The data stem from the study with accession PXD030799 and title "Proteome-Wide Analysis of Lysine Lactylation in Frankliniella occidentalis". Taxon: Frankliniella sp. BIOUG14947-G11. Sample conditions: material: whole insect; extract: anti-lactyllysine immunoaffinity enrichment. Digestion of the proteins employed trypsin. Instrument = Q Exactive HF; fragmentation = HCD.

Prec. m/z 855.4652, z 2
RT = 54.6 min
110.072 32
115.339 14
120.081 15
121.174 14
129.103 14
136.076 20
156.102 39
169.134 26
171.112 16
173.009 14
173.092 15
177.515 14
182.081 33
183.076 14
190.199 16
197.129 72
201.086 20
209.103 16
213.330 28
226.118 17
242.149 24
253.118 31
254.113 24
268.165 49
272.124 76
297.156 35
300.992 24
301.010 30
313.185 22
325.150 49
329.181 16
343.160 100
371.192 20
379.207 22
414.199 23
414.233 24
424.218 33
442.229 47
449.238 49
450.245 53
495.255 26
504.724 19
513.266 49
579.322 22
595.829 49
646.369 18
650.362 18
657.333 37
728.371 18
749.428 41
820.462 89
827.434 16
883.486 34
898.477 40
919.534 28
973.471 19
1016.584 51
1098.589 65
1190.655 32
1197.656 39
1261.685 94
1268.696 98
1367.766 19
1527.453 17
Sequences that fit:
1. LNDVAK(+72.02)QIVEHFPK (long shot, 35%)
Assigned peaks: y5 at 657.333; y9 at 1197.656; y10 at 1268.696; y11 at 1367.766; b3 at 343.160; b4 at 442.229; b5 at 513.266; y1-H2O at 129.103; b3-H2O at 325.150; b4-H2O at 424.218; b5-H2O at 495.255; a4 at 414.233; immonium H at 110.072; immonium F at 120.081